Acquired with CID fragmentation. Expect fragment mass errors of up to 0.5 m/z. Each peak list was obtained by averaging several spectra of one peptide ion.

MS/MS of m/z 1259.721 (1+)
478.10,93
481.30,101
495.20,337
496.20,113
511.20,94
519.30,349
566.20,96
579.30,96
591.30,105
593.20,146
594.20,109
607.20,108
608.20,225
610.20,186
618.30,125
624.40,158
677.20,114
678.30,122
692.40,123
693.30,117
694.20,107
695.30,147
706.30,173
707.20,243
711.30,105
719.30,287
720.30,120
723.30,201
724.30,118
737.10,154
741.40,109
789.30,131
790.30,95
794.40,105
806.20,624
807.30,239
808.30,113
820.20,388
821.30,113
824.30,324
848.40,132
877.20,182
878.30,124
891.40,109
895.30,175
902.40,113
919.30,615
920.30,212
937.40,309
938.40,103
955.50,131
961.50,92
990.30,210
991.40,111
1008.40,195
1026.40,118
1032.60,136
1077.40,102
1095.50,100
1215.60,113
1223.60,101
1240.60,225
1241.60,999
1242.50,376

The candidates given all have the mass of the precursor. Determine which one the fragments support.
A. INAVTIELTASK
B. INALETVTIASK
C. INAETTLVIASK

B fits best. Matched b and y ions stand at 6 for A, 9 for B and 4 for C.

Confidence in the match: high, 99%
Ions assigned: 519.30 y5, 618.30 y6 +V, 719.30 y7 +T, 848.40 y8 +E, 961.50 y9 +L, 1032.60 y10 +A, 741.40 b7, 955.50 b9 +TI, 624.40 b6-H2O, 723.30 b7-H2O, 824.30 b8-H2O, 937.40 b9-H2O, 1095.50 b11-H2O, 1241.60 p-H2O, 720.30 y7+i, 724.30 b7-H2O+i, 938.40 b9-H2O+i